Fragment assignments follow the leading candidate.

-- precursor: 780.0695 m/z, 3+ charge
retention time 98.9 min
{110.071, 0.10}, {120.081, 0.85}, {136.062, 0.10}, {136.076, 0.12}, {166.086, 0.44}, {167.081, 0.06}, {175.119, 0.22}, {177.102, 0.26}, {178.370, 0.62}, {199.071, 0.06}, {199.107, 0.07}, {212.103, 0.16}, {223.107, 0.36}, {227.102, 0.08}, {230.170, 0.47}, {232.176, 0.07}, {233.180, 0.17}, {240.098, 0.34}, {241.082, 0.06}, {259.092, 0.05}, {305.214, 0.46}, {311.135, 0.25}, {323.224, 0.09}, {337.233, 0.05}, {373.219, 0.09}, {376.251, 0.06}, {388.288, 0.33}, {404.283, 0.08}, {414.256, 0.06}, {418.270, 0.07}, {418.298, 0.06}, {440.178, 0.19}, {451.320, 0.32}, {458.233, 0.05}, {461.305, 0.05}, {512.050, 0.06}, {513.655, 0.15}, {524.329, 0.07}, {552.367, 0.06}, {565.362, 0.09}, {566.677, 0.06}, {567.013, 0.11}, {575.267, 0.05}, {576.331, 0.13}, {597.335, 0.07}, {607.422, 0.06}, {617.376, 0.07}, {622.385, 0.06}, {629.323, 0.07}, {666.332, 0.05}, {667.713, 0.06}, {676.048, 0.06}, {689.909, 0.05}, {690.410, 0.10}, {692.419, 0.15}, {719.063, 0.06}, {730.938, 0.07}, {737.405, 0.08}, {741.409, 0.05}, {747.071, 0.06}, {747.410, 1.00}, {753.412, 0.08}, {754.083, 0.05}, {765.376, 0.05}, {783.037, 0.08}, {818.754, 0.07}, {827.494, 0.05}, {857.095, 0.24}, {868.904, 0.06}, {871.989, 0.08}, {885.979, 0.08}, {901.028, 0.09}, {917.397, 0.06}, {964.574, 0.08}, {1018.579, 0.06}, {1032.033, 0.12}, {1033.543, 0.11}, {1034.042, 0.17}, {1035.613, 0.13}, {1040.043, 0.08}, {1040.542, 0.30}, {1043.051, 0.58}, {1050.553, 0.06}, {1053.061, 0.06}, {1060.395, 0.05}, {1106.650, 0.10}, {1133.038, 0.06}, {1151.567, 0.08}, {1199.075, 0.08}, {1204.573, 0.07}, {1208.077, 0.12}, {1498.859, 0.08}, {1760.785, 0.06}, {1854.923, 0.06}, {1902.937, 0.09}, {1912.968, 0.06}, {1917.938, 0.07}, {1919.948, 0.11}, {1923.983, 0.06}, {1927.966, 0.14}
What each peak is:
  747.410 prec-98^3
  120.081 imm. F
  305.214 intact tag
  240.098 b2-98
  311.135 b3-98
  175.119 y1
  440.178 b4-98
  1035.613 y6
  1106.650 y7
  690.410 internal DK(tmtpro)AA
  901.028 y10^2
  964.574 y5
  418.270 y4^2
  607.422 y2
  1018.579 y6-17
  667.713 y12^3
  827.494 y9^2
Top hit: (ac)-S(ph)QAEFDK(tmtpro)AAEEVK(tmtpro)R (very high, 99%)
Modifications: acetylation on the N-terminus, phosphorylation on S1, a TMTpro tag on K7 and a TMTpro tag on K13; Elemental formula: C86[13C]14H163N22[15N]4O35P; Mass error: +0.2 ppm; Matched intensity: 30%; Protein match: Acyl-CoA-binding protein (Dbi, P31786); Residues: 2-15; Protein's organism: Mus musculus; Residues the ladder does not order: S1-Q2, A3-E4, D6-K7, E11-V12

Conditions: The origin of the sample is Mus musculus. Sample details: material: pancreas tissue; extract: phosphopeptide enrichment (Fe-NTA). Digest: trypsin. The spectra come from Orbitrap Fusion Lumos, and fragmentation was by HCD.